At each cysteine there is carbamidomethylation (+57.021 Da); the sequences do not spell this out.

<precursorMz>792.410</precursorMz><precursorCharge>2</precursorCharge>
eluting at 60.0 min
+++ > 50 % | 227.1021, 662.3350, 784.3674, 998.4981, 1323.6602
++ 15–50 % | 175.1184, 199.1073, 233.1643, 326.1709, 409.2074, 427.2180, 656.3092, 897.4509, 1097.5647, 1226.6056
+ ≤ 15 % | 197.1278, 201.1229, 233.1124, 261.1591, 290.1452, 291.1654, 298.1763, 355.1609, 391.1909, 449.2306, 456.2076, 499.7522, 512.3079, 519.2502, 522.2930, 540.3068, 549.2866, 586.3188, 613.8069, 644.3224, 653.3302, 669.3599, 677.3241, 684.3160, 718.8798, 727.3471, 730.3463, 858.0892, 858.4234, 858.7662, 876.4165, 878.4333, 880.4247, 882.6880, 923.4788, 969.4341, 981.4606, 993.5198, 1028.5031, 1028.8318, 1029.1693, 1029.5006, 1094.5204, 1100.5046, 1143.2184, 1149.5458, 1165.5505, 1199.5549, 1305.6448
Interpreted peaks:
mz,ion
175.1184,y1 +R
290.1452,y2 +D
391.1909,y3 +T
519.2502,y4 +Q
656.3092,y5 +H
727.3471,y6 +A
784.3674,y7 +G
897.4509,y8 +I
449.2306,y8++
998.4981,y9 +T
499.7522,y9++
1097.5647,y10 +V
549.2866,y10++
1226.6056,y11 +E
613.8069,y11++
1323.6602,y12 +P
662.3350,y12++
718.8798,y13++ +L
261.1591,b2 +FL
586.3188,b5 +PEV
880.4247,y8-NH3
1305.6448,y12-H2O
653.3302,y12-H2O++
669.3599,b6-H2O
233.1643,a2
199.1073,int. PE-CO
201.1229,int. VT
227.1021,int. PE
326.1709,int. PEV
427.2180,int. PEVT
What it could be:
1. FLPEVTIGAHQTDR: 0.99
Modifications: none
Chemical formula: C70H110N20O22
Calculated mass: 1582.8104 Da
Share of listed intensity explained: 79%
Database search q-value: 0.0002
Source protein: NADH dehydrogenase [ubiquinone] 1 alpha subcomplex subunit 10, mitochondrial (NDUFA10, O95299)
Position in protein: 313-326
Order taken from the database: none

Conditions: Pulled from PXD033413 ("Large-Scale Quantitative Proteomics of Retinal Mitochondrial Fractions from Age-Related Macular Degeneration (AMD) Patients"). Biological source: Homo sapiens. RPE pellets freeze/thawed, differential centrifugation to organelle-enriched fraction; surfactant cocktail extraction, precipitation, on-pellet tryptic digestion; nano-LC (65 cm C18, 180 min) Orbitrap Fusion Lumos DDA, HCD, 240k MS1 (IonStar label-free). Sample conditions: material: retinal pigment epithelium, organelle-enriched fraction; clinical group: early AMD (Minnesota Grading System stage 2). The peptides come from proteins digested with trypsin. The experiment used Orbitrap Fusion Lumos as its mass spectrometer.